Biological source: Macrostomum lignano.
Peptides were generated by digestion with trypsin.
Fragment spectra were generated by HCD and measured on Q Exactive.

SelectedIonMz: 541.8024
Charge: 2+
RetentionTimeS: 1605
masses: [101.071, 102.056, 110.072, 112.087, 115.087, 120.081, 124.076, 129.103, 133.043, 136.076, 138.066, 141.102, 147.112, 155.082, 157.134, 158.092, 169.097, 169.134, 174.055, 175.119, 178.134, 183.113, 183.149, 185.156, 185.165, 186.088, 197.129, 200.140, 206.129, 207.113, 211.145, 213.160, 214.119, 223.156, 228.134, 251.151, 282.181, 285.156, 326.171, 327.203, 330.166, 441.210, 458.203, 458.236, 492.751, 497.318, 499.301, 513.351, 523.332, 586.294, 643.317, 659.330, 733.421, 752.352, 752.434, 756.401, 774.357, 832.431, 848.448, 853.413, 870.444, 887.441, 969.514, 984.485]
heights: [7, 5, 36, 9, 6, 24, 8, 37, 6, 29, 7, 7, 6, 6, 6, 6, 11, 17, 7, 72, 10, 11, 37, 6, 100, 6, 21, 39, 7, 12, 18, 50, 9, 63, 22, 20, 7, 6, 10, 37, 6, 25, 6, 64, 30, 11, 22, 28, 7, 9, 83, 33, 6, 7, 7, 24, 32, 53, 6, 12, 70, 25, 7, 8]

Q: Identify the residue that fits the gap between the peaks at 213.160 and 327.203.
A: The gap comes to 114.043. The residue that fits is asparagine (N), residue mass 114.043.

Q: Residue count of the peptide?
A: Residues: 10.

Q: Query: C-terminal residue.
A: R = arginine.

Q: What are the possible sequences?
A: {"LVNLGQPADR": 0.99}

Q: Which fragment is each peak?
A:
immonium Q 101.071
immonium R-NH3 112.087
int(PA-CO) 141.102
y1-NH3 158.092
int(PA) 169.097
y1 175.119
a2 185.165
int(GQ) 186.088
int(NL-CO) 200.140
b2 213.160
int(VN) 214.119
int(NL) 228.134
int(NLG) 285.156
b3 327.203
y4-NH3 441.210
y4 458.236
y5 586.294
y6 643.317
y7 756.401
y8-NH3 853.413
y8 870.444
y9 969.514